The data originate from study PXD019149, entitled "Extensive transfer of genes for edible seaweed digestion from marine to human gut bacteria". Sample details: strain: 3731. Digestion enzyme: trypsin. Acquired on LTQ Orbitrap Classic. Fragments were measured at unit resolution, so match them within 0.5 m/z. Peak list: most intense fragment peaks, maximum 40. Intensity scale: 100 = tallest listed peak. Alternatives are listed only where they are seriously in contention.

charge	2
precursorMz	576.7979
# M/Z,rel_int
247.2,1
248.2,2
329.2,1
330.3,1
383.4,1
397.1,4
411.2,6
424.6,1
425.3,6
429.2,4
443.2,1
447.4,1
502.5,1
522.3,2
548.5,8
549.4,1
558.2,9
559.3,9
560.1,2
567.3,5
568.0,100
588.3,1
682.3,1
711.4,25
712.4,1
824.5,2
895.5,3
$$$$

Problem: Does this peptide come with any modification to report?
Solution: No, none to report.

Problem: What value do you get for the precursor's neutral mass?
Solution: 1151.581 Da, where the mass equals 2 times (m/z − 1.00728).

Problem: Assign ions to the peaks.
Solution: 248.2 [y2 +TK] | 548.5 [y5 +TQA] | 711.4 [y6 +Y] | 895.5 [y8 +AI] | 429.2 [y4-18] | 425.3 [b4-17] | 568.0 [p-18(2+)] | 549.4 [y5 13C] | 712.4 [y6 13C]

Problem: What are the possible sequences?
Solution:
1. QEAIYTQATK (99%)

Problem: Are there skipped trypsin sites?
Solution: Missed cleavages: none.

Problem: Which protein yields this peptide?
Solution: Tetratricopeptide repeat protein (KQP74_18415, A0AB38UAX9), residues 372 to 381 (not unique: other genes encoding it, 2).